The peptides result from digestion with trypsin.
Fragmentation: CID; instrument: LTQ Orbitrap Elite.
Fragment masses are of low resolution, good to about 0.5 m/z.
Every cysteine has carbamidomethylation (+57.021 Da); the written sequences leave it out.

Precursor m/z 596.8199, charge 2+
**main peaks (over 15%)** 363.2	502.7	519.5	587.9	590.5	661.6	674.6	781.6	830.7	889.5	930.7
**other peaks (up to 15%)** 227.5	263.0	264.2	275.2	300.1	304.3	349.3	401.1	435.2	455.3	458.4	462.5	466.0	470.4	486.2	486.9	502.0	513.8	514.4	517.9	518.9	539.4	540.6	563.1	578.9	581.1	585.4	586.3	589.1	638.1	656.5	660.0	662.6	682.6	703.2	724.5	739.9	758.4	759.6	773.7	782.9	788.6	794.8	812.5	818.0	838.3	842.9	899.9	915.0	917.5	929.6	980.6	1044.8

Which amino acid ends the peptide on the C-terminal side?
Arginine, i.e. R.

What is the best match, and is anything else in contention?
LW[+3.9949]DLAAGVSTR
Estimated confidence: fairly high, 90%

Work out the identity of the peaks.
363.2,y3
462.5,y4
519.5,y5
590.5,y6
661.6,y7
889.5,y9
304.3,b2
674.6,b6
830.7,b8
917.5,b9
514.4,b4-H2O
656.5,b6-H2O
587.9,p-H2O(2+)
662.6,y7 isotope

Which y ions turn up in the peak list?
y3, y4, y5, y6, y7 and y9.

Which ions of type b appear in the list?
b2, b6, b8 and b9.

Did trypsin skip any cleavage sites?
It has none.